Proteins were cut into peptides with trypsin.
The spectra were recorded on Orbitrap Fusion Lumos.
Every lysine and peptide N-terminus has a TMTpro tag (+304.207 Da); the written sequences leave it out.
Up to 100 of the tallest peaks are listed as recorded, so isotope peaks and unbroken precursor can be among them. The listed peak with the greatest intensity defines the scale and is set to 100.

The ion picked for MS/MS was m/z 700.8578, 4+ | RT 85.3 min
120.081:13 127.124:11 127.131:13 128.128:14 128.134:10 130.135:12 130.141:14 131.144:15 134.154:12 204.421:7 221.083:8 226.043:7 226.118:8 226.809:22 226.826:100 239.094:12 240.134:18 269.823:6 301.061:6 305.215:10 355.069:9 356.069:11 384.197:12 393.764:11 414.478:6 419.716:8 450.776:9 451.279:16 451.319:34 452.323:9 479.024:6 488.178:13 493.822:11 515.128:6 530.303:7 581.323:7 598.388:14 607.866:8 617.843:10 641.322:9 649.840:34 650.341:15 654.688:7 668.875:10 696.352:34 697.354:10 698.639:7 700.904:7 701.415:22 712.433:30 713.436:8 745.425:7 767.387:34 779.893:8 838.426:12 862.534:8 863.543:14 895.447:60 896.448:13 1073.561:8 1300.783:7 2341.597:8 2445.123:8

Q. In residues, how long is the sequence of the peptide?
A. A total of 19 residues.

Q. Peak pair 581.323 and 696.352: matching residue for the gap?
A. Gap 115.029: aspartate (D), residue mass 115.027.

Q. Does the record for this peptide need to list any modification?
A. Yes. Mods: oxidation on M14.

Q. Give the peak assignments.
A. 451.319 y(1) +K; 598.388 y(2) +F; 712.433 y(3) +N; 1073.561 y(6) +M(ox)DV; 649.840 y(8)^2+ +PQ; 779.893 y(10)^2+ +PY; 581.323 b(2) +EF; 696.352 b(3) +D; 767.387 b(4) +A; 838.426 b(5) +A; 895.447 b(6) +G; 617.843 y(8)-CH4SO^2+; 641.322 y(8)-NH3^2+; 226.118 internal PQ; 488.178 internal PQM(ox)D; 120.081 F immonium; 305.215 tag ion; 127.124 reporter; 127.131 reporter; 128.128 reporter; 128.134 reporter; 130.135 reporter; 130.141 reporter; 131.144 reporter; 134.154 reporter; 452.323 y(1) isotope; 650.341 y(8)^2+ isotope; 697.354 b(3) isotope; 713.436 y(3) isotope; 896.448 b(6) isotope

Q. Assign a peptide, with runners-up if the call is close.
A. EFDAAGISFPYPQM(ox)DVNFK
Assignment confidence: 99%
Runners-up: none in contention

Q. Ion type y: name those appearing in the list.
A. y1, y2, y3, y6, y8 and y10.

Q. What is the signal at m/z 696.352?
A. m/z: 696.352 | Ion: b(3) | Description: the first 3 residues (EFD), charge 1+

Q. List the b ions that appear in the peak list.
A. b2, b3, b4, b5 and b6.

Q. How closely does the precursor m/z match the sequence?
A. The theoretical value, m/z 700.8592, yields a relative error of -1.9 ppm.